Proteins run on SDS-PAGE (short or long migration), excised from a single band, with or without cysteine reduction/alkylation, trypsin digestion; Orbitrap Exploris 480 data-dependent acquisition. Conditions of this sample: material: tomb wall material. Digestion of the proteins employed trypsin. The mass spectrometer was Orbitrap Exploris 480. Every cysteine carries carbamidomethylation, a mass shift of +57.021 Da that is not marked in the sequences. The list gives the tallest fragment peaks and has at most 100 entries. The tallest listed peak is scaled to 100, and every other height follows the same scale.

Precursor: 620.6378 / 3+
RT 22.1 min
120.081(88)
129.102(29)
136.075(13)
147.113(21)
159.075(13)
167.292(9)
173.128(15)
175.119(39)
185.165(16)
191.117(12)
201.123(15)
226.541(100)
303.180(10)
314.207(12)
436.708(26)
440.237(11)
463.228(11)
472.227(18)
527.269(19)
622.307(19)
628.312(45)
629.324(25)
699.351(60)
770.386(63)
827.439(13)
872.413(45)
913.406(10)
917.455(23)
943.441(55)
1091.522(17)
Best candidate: LTREEQDAFAATSHQR (prob. 0.99)
Modified residues: none
Molecular formula: C77H122N26O28
Monoisotopic mass: 1858.8922 Da
Mass error: -0.3 ppm
Intensity explained: 63%
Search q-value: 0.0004
Residues the ladder does not order: L1-E5, Q6-D7
Labelled peaks: {"immonium F": 120.08, "y1": 175.12, "y2": 303.18, "b7++": 436.71, "y3": 440.24, "b8-H2O++": 463.23, "b8++": 472.23, "y4": 527.27, "y5": 628.31, "b5": 629.32, "y6": 699.35, "y7": 770.39, "b7": 872.41, "y8": 917.46, "b8": 943.44}